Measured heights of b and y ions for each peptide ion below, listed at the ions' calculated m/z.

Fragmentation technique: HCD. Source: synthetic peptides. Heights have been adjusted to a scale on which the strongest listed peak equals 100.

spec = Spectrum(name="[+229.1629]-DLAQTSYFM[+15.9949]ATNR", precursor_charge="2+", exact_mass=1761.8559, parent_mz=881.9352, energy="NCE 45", peaks=[(175.119, 31, "y1"), (289.162, 19, "y2"), (345.197, 100, "b1"), (390.210, 4, "y3"), (458.281, 43, "b2"), (461.247, 12, "y4"), (529.318, 45, "b3"), (657.377, 31, "b4"), (758.425, 12, "b5"), (845.457, 14, "b6"), (1008.520, 3, "b7"), (1155.588, 1, "b8")])

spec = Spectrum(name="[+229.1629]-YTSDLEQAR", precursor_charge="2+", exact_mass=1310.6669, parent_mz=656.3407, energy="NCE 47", peaks=[(175.119, 100, "y1"), (246.156, 20, "y2"), (374.215, 37, "y3"), (393.234, 35, "b1"), (494.281, 13, "b2"), (503.257, 6, "y4"), (581.313, 8, "b3"), (616.341, 46, "y5"), (696.340, 100, "b4"), (731.368, 3, "y6"), (809.424, 13, "b5"), (818.400, 4, "y7"), (919.448, 4, "y8"), (938.467, 7, "b6")])

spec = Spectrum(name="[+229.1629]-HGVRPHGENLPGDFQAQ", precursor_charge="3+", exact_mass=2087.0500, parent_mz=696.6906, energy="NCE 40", peaks=[(147.076, 36, "y1"), (218.114, 16, "y2"), (367.229, 9, "b1"), (457.270, 4, "b6 2+"), (485.780, 4, "b7 2+"), (523.319, 3, "b3"), (550.302, 16, "b8 2+"), (607.323, 100, "b9 2+"), (663.865, 48, "b10 2+"), (679.420, 6, "b4"), (712.391, 5, "b11 2+"), (740.902, 8, "b12 2+"), (798.416, 87, "b13 2+"), (871.950, 6, "b14 2+"), (913.532, 3, "b6"), (935.979, 3, "b15 2+"), (1213.639, 6, "b9"), (1326.723, 5, "b10")])

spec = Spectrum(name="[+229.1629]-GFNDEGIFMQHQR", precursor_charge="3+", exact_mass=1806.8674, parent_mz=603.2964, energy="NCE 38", peaks=[(175.119, 25, "y1"), (220.622, 6, "y3 2+"), (287.192, 10, "b1"), (303.178, 20, "y2"), (350.171, 9, "y5 2+"), (423.706, 14, "y6 2+"), (434.260, 19, "b2"), (440.236, 31, "y3"), (480.248, 2, "y7 2+"), (548.303, 29, "b3"), (568.295, 44, "y4"), (663.330, 78, "b4"), (699.336, 49, "y5"), (792.373, 24, "b5"), (846.404, 71, "y6"), (849.394, 100, "b6"), (959.488, 3, "y7"), (962.478, 21, "b7"), (1016.509, 12, "y8"), (1109.547, 5, "b8"), (1145.552, 2, "y9")])

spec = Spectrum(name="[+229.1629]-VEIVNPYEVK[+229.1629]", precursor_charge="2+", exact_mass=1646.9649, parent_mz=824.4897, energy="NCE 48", peaks=[(329.239, 43, "b1"), (376.276, 15, "y1"), (458.281, 100, "b2"), (475.344, 7, "y2"), (571.365, 23, "b3"), (604.387, 3, "y3"), (670.434, 7, "b4"), (767.450, 1, "y4"), (784.477, 5, "b5"), (864.503, 2, "y5")])

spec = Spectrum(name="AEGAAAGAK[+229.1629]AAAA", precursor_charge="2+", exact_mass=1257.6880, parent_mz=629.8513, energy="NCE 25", peaks=[(201.087, 23, "b2"), (258.108, 21, "b3"), (329.146, 33, "b4"), (400.183, 30, "b5"), (471.220, 33, "b6"), (478.772, 24, "b9 2+"), (514.290, 59, "b10 2+"), (529.811, 16, "y11 2+"), (549.809, 52, "b11 2+"), (585.327, 37, "b12 2+"), (660.424, 18, "y5"), (788.483, 100, "y7"), (859.520, 66, "y8"), (930.557, 25, "y9")])

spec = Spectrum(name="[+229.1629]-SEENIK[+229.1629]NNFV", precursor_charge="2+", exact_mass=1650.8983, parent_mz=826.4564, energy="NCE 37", peaks=[(265.155, 4, "y2"), (317.202, 26, "b1"), (446.245, 41, "b2"), (575.287, 41, "b3"), (580.340, 57, "b6 2+"), (637.361, 48, "b7 2+"), (689.330, 76, "b4"), (694.383, 100, "b8 2+"), (767.917, 36, "b9 2+"), (802.414, 50, "b5"), (850.498, 38, "y5"), (963.582, 9, "y6"), (1077.625, 12, "y7"), (1206.668, 10, "y8"), (1273.715, 3, "b7"), (1335.711, 9, "y9")])

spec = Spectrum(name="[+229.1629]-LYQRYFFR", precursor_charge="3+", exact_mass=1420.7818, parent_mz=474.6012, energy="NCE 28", peaks=[(175.119, 87, "y1"), (235.132, 7, "y3 2+"), (316.663, 13, "y4 2+"), (322.187, 32, "y2"), (343.254, 51, "b1"), (394.714, 8, "y5 2+"), (395.742, 100, "b4 2+"), (458.743, 5, "y6 2+"), (469.256, 97, "y3"), (477.274, 23, "b5 2+"), (506.318, 75, "b2"), (540.275, 18, "y7 2+"), (550.808, 80, "b6 2+"), (624.342, 92, "b7 2+"), (632.319, 99, "y4")])

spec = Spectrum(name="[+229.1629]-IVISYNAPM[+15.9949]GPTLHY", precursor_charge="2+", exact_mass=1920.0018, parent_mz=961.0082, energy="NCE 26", peaks=[(319.140, 64, "y2"), (343.254, 34, "b1"), (432.224, 8, "y3"), (442.323, 26, "b2"), (555.407, 29, "b3"), (630.325, 9, "y5"), (642.439, 12, "b4"), (687.346, 16, "y6"), (805.502, 14, "b5"), (870.471, 100, "b14 2+"), (919.545, 21, "b6"), (931.434, 27, "y8"), (990.582, 65, "b7"), (1002.471, 7, "y9"), (1116.514, 5, "y10"), (1234.670, 8, "b9"), (1279.578, 4, "y11"), (1291.692, 3, "b10"), (1366.610, 8, "y12"), (1479.694, 3, "y13"), (1578.762, 3, "y14"), (1602.876, 3, "b13")])

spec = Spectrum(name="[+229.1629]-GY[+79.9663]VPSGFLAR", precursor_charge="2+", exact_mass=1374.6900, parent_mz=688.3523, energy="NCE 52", peaks=[(175.119, 100, "y1"), (246.156, 18, "y2"), (287.192, 68, "b1"), (359.240, 8, "y3"), (506.309, 4, "y4"), (530.221, 84, "b2"), (563.330, 7, "y5"), (629.290, 57, "b3"), (650.362, 3, "y6"), (726.343, 2, "b4"), (747.415, 9, "y7"), (813.375, 3, "b5"), (846.483, 2, "y8"), (870.396, 5, "b6")])

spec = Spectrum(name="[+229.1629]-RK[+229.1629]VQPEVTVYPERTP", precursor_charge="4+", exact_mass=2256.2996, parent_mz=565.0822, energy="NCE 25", peaks=[(300.161, 37, "y5 2+"), (381.693, 27, "y6 2+"), (399.589, 7, "b6 3+"), (432.612, 7, "b7 3+"), (466.294, 37, "b8 3+"), (499.317, 77, "b9 3+"), (502.262, 7, "y4"), (553.671, 63, "b10 3+"), (598.879, 3, "b6 2+"), (599.315, 100, "y5"), (648.414, 7, "b7 2+"), (698.937, 30, "b8 2+"), (748.472, 70, "b9 2+"), (762.378, 23, "y6"), (830.003, 13, "b10 2+"), (861.446, 3, "y7")])